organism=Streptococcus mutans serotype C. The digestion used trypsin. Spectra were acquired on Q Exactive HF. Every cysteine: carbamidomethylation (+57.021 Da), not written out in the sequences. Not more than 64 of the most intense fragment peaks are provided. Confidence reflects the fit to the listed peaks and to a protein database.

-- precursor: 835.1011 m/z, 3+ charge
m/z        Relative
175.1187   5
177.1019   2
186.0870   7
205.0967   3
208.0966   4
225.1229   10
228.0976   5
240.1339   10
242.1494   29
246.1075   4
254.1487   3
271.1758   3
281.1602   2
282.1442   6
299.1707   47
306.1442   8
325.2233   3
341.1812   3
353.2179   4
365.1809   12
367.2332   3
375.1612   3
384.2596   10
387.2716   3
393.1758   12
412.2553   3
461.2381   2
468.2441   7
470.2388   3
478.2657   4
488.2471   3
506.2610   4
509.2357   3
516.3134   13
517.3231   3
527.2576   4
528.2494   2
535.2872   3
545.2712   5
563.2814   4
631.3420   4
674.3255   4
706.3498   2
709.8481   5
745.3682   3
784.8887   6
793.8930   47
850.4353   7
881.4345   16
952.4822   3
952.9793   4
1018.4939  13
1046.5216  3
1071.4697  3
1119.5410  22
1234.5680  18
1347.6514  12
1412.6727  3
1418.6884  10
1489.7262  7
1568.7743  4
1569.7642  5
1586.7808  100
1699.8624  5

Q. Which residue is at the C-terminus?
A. R (arginine).

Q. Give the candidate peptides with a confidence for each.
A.
- IQGISTGFIPAALDTHSYDEVIR, probability 99%

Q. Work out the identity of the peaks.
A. 175.12 y1; 387.27 y3; 516.31 y4; 631.34 y5; 881.43 y7; 1018.49 y8; 1119.54 y9; 1234.57 y10; 1347.65 y11; 674.33 y11²⁺; 1418.69 y12; 709.85 y12²⁺; 1489.73 y13; 745.37 y13²⁺; 1586.78 y14; 793.89 y14²⁺; 1699.86 y15; 850.44 y15²⁺; 952.48 y17²⁺; 1046.52 y19²⁺; 242.15 b2; 299.17 b3; 412.26 b4; 1568.77 y14-H2O; 1569.76 y14-NH3; 784.89 y14-H2O²⁺; 225.12 b2-NH3; 281.16 b3-H2O; 282.14 b3-NH3; 271.18 a3; 384.26 a4; 177.10 internal GF-CO; 186.09 internal QG; 205.10 internal GF; 228.10 internal STG-H2O; 240.13 internal PAA; 246.11 internal STG; 306.14 internal TGF; 353.22 internal IPAA; 393.18 internal STGF; 468.24 internal PAALD; 952.98 y17²⁺ M+1